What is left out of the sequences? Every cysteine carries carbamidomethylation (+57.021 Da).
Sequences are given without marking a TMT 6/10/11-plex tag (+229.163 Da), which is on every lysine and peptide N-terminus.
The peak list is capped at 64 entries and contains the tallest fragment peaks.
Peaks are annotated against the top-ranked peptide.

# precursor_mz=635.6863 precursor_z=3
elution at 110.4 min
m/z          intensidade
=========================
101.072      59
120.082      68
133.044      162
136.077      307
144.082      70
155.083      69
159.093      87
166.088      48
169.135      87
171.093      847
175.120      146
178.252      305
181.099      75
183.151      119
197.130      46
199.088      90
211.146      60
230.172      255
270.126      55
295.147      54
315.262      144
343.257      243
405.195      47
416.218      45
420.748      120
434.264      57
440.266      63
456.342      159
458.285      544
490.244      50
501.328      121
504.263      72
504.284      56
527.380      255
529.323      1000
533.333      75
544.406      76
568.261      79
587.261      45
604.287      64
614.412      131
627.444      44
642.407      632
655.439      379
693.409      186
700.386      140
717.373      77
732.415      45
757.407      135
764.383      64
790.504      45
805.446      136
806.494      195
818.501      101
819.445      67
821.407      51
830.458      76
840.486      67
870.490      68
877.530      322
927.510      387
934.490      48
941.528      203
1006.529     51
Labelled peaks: 175.120 y1, 490.244 y3, 604.287 y4, 717.373 y5, 830.458 y6, 927.510 y7, 343.257 b1, 456.342 b2, 527.380 b3, 655.439 b4, 818.501 b5, 587.261 y4-17, 315.262 a1, 627.444 a4, 790.504 a5, 101.072 immonium Q, 133.044 immonium C(cam), 136.077 immonium Y, 159.093 immonium W, 230.172 whole tag
Assignment: IIAQYCPLINWER
How sure: very high, 99%
Elemental formula: C85[13C]4H138N21[15N]O22S | Calculated monoisotopic mass: 1904.0181 Da | Error: +9.9 ppm | Share of listed intensity explained: 31% | Bonds covered: 11 of 12 | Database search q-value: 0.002 | Source protein: Transcriptional regulator, AsnC family (Dhaf_2404, B8FTJ8) | Protein positions: 47-59 | Organism: Desulfitobacterium hafniense | Order not fixed by the main ion series: W11-E12

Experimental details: In terms of species, the sample is from Desulfitobacterium hafniense DCB-2. The sample: strain: DCB-2; material: cells; extract: OFF-Gel peptide fraction; fraction: 07. The peptides result from digestion with trypsin. Peptides were fragmented with HCD and the spectra were recorded on Orbitrap Fusion Lumos.